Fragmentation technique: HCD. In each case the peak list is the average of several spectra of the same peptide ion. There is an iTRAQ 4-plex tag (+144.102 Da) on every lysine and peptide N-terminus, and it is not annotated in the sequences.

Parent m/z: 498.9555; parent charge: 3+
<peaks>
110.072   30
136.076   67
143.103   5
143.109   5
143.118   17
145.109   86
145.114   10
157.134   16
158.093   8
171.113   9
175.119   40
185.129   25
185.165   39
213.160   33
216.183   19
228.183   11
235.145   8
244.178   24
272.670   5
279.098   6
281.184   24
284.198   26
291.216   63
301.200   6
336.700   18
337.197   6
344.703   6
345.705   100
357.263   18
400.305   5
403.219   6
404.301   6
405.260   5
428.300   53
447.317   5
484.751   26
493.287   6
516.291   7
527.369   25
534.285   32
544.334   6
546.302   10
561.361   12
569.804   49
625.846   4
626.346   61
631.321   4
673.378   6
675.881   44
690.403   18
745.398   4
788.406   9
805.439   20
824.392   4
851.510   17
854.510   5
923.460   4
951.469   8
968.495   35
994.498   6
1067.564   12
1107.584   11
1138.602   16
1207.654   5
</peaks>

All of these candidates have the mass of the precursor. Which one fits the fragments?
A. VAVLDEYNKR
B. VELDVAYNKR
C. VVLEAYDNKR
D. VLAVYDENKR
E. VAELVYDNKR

Choice D (VLAVYDENKR). Looking at matched b and y ions, we get 9 for A, 6 for B, 6 for C, 18 for D and 6 for E.

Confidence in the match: 99%
Identified fragments: 136.076 imm Y; 143.118 internal-AV-28; 145.109 tag ion; 157.134 internal-LA-28; 158.093 y1-17; 171.113 internal-AV; 175.119 y1; 185.129 internal-LA; 216.183 a1; 244.178 b1; 272.670 y3-17(2+); 279.098 internal-YD; 281.184 y3(2+); 284.198 internal-LAV; 336.700 y4-18(2+); 337.197 y4-18(2+) isotope; 345.705 y4(2+); 357.263 b2; 400.305 a3; 403.219 y5(2+); 428.300 b3; 447.317 y2; 484.751 y6(2+); 516.291 internal-ENK; 527.369 b4; 534.285 y7(2+); 544.334 y3-17; 561.361 y3; 569.804 y8(2+); 626.346 y9(2+); 631.321 internal-DENK; 673.378 y4-17; 690.403 y4; 788.406 y5-17; 951.469 y6-17; 968.495 y6; 1067.564 y7; 1138.602 y8